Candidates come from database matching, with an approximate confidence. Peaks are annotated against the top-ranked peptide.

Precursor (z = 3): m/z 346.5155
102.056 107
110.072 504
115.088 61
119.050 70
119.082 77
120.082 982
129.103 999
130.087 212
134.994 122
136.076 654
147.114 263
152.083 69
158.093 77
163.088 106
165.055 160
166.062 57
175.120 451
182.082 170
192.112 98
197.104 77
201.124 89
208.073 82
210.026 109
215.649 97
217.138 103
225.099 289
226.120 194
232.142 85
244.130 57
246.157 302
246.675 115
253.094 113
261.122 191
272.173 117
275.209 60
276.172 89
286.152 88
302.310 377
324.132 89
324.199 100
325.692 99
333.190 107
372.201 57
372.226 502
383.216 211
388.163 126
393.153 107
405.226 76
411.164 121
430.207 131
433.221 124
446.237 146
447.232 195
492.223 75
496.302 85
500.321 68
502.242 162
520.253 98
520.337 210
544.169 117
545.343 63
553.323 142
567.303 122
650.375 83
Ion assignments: y1 +R = 175.120; y2 +A = 246.157; y3 +H = 383.216; y3 2+ = 192.112; y4 +L = 496.302; y5 +G = 553.323; y6 +P = 650.375; y6 2+ = 325.692; b2 +SH = 225.099; b3 +Y = 388.163; y1-NH3 = 158.093; a2 = 197.104; internal PGLH = 405.226; imm(H) = 110.072; imm(Y) = 136.076
Top hit: SHYPGLHAR (prob. 0.99)
Modifications: none; Formula: C46H68N16O12; Calculated mass: 1036.5203 Da; Precursor error: +4.2 ppm; Matched intensity: 29%; Bond coverage: 7 of 8; Protein: alpha-mannosidase (MAN2C1, F1MWT0); Protein positions: 308-316; Measured neutral mass: 1036.525 Da; Residues whose order the peaks leave open: S1-H2

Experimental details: Sampled organism(s): Bos taurus. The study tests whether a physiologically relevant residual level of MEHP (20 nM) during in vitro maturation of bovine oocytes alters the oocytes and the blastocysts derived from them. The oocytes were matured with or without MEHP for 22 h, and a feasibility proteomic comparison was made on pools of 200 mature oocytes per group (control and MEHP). Experimental condition: material: in vitro matured oocytes (pool of 200). Proteins were cut into peptides with trypsin. Measurements were performed with Q Exactive as the instrument.